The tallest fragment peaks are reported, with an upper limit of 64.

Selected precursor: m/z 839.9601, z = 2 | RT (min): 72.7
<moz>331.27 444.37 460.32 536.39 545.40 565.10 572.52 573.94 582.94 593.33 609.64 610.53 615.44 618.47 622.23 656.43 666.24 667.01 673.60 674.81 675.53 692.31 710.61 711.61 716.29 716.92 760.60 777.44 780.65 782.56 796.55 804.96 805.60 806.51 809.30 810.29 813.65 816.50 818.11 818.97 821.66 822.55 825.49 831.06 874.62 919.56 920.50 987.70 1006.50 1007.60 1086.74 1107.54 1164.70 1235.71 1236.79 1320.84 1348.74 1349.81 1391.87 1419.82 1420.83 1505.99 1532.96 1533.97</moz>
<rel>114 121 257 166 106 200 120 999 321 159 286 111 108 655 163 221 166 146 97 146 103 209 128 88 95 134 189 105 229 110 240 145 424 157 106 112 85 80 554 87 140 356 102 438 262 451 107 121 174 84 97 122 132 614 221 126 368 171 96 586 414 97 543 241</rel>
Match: [Carbamidomethyl]-YSERVLNSTGALALK - 0.70
Measured neutral mass: 1677.906 Da
Peak labels: 331.27 y3; 444.37 y4; 572.52 y6; 673.60 y7; 760.60 y8; 874.62 y9; 987.70 y10; 1086.74 y11; 622.23 y12^2; 593.33 b4; 692.31 b5; 805.60 b6; 919.56 b7; 460.32 b7^2; 1006.50 b8; 1107.54 b9; 1164.70 b10; 582.94 b10^2; 1235.71 b11; 618.47 b11^2; 1348.74 b12; 1419.82 b13; 710.61 b13^2; 1532.96 b14; 777.44 a6; 1391.87 a13; 831.06 p-18^2; 806.51 b6 13C; 920.50 b7 13C; 1007.60 b8 13C; 1236.79 b11 13C; 1349.81 b12 13C; 1420.83 b13 13C; 1533.97 b14 13C

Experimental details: Organism of origin: Bacillus subtilis subsp. subtilis str. 168. The sample: strain: 168 trp+; material: cells; extract: Lys-C digest; method: LTQ Orbitrap Elite, CID. Fragmentation type: CID. Fragment masses are of low resolution, good to about 0.5 m/z.